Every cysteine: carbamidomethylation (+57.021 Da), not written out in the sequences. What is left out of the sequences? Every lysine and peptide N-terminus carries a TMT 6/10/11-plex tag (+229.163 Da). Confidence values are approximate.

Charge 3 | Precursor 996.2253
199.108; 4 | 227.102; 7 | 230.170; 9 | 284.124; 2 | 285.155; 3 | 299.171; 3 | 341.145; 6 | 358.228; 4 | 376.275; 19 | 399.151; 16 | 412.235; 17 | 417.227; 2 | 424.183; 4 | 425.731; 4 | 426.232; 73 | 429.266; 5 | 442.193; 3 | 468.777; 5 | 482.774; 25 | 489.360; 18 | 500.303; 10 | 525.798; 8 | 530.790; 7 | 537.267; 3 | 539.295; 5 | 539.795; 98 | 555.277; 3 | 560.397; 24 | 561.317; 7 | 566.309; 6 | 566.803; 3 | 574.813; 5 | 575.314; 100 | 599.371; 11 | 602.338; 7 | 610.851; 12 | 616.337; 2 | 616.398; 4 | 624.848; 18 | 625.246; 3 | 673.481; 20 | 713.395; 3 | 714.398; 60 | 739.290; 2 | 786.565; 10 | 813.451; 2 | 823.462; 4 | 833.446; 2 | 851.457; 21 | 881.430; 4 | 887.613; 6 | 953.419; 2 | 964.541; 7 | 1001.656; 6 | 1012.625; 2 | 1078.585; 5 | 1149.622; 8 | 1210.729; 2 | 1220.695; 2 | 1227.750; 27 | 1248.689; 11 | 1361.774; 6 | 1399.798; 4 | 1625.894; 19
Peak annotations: {"376.275": "y(1)+ +K", "489.360": "y(2)+ +L", "560.397": "y(3)+ +A", "673.481": "y(4)+ +L", "786.565": "y(5)+ +L", "887.613": "y(6)+ +T", "1001.656": "y(7)+ +N", "1227.750": "y(9)+ +PE", "1399.798": "y(11)+ +GD", "1625.894": "y(13)+ +PE", "813.451": "y(13)++", "358.228": "b(1)+ +Q", "429.266": "b(2)+ +A", "500.303": "b(3)+ +A", "599.371": "b(4)+ +V", "714.398": "b(5)+ +D", "851.457": "b(6)+ +H", "426.232": "b(6)++", "964.541": "b(7)+ +I", "482.774": "b(7)++", "1078.585": "b(8)+ +N", "539.795": "b(8)++", "1149.622": "b(9)+ +A", "575.314": "b(9)++", "1248.689": "b(10)+ +V", "624.848": "b(10)++", "1361.774": "b(11)+ +I", "1210.729": "y(9)-NH3+", "412.235": "b(2)-NH3+", "833.446": "b(6)-H2O+", "417.227": "b(6)-H2O++", "530.790": "b(8)-H2O++", "566.309": "b(9)-H2O++", "566.803": "b(9)-NH3++", "616.337": "b(10)-NH3++", "823.462": "a(6)+", "1220.695": "a(10)+", "199.108": "internal PE-CO", "227.102": "internal PE", "284.124": "internal PEG", "285.155": "internal NAV", "299.171": "internal INA", "341.145": "internal PEN", "399.151": "internal PEGD", "442.193": "internal PENT", "555.277": "internal PENTL", "625.246": "internal PEGDPE", "230.170": "cleaved tag"}
Match: QAAVDHINAVIPEGDPENTLLALK (0.99)
Mods: only the fixed ones | Monoisotopic mass: 2985.6541 Da | Precursor mass error: -0.0 ppm | Intensity explained: 90% | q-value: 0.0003 | Taxon: Homo sapiens

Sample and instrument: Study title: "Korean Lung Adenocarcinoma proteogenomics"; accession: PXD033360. The sample was prepared from Homo sapiens. Sample details: material: lung tissue; clinical group: never-smoker lung adenocarcinoma without EGFR or ALK alteration; extract: tryptic peptides, high-pH reversed-phase fraction, global proteome; fraction: 14. The digest was prepared with trypsin. Run on Q Exactive, fragmented with HCD.